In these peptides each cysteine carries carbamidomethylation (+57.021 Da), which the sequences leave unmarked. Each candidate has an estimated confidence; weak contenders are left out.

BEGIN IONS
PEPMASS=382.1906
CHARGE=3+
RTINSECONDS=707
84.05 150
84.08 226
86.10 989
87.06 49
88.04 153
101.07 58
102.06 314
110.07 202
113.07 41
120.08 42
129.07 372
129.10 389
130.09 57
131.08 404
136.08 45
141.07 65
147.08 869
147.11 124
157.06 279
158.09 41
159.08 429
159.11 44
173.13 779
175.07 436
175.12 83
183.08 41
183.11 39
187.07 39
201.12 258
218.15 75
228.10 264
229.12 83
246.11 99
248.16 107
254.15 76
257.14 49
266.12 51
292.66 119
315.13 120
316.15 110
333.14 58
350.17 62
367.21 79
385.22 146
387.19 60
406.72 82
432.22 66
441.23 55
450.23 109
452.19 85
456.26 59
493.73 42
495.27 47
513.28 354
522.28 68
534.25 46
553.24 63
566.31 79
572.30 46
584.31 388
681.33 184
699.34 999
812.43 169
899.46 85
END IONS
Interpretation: SSASIDAGAHTK
How sure: near certain
PTMs: none
Chemical formula: C46H77N15O19
Share of listed intensity explained: 88%
Cleavages seen: 10 of 11
Ions assigned: 699.34 y(7), 86.10 L/I immonium, 147.08 a(2), 173.13 int(SI-CO), 175.07 b(2), 159.08 int(SA), 131.08 int(SA-CO), 129.10 y(1)-H2O, 584.31 y(6), 129.07 int(AG), 513.28 y(5), 157.06 b(2)-H2O, 228.10 b(3)-H2O, 201.12 int(SI), 84.08 K-NH3 immonium, 110.07 H immonium, 681.33 y(7)-H2O, 812.43 y(8), 88.04 D immonium, 385.22 y(3), 147.11 y(1), 315.13 b(4)-H2O, 292.66 y(6)^2, 316.15 int(SID), 450.23 y(9)^2, 248.16 y(2), 246.11 b(3), 899.46 y(9), 229.12 int(ID), 406.72 y(8)^2, 367.21 y(3)-H2O, 566.31 y(6)-H2O, 141.07 int(SA-H2O), 350.17 y(7)^2, 387.19 int(ASID), 456.26 y(4), 101.07 int(AG-CO), 333.14 b(4), 130.09 y(1)-NH3, 441.23 y(9)-H2O^2, 266.12 int(GAH), 257.14 y(5)^2, 495.27 y(5)-H2O, 183.11 int(SI-H2O), 187.07 int(DA)

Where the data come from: The sample was prepared from Methylocystis hydrogenophila. The sample: strain: SC2; material: cells. The proteins were cleaved with trypsin. MS used: Q Exactive.